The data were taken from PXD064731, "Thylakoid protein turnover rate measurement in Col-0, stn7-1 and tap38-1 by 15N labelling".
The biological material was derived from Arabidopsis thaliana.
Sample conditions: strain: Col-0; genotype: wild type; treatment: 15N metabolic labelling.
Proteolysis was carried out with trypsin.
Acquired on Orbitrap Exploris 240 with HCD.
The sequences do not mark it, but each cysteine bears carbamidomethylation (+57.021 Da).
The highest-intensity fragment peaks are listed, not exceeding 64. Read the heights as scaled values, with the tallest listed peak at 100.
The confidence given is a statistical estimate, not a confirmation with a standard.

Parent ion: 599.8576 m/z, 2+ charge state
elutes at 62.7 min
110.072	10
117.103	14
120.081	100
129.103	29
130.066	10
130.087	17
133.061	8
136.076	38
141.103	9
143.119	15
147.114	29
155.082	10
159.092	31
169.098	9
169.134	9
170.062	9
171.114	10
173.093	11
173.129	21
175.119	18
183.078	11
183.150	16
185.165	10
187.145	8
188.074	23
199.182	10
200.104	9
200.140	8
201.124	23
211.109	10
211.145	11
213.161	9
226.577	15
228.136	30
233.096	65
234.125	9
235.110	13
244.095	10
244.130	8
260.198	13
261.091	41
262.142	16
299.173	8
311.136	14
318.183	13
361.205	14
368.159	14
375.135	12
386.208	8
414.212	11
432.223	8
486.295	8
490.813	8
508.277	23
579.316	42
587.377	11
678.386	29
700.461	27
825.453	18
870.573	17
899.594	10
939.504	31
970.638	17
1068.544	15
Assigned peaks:
y1-H2O	129.103
y1-NH3	130.087
y1	147.114
a2	173.093
b2-H2O	183.078
y2	260.198
b3-H2O	311.136
b4-H2O	368.159
y9-H2O++	490.813
y5	587.377
y6	700.461
y8	870.573
Candidate: EAQGILDLVIK
Reliability: 0.99
Precursor mass error: +3.1 ppm
Intensity explained: 18%
Backbone bonds with an ion: 5 of 10
Residues the ladder does not order: E1-Q3, G4-I5, D7-V9